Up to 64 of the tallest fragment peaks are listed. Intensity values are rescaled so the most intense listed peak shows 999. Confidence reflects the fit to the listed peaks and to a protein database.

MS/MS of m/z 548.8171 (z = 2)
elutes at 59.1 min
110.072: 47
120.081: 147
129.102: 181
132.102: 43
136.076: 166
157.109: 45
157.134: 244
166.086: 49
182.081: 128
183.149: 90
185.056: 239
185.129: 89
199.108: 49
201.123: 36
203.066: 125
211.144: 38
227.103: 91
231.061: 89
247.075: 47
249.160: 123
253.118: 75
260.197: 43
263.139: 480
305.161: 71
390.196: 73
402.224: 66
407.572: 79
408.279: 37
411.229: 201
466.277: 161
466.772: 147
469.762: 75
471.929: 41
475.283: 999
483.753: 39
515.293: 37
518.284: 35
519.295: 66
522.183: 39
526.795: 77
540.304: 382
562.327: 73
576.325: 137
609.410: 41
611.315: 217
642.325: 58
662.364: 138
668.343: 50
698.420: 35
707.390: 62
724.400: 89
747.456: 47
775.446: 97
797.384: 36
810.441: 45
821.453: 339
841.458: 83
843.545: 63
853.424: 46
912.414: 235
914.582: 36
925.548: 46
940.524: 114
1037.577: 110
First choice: RVASTFIRF
Probability: 99%
Modifications: none
Theoretical neutral mass: 1095.6189 Da
Matched intensity: 18%
Bonds covered: 6 of 8
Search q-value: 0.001
Taxon: Homo sapiens
Labelled peaks: 166.09 [y1 +F], 841.46 [y7], 940.52 [y8 +V], 515.29 [b5], 662.36 [b6 +F], 775.45 [b7 +I], 466.28 [b8^2+ +R], 305.16 [y2-17], 747.46 [a7], 540.30 [prec-17^2+], 120.08 [imm. F]

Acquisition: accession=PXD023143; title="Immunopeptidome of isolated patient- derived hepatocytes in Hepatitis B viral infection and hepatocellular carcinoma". Derived from Homo sapiens. Recorded for this sample: extract: HLA-I bound peptides (immunoprecipitation). The experiment did not involve protease digestion of the sample. Acquisition: HCD on Orbitrap Fusion Lumos.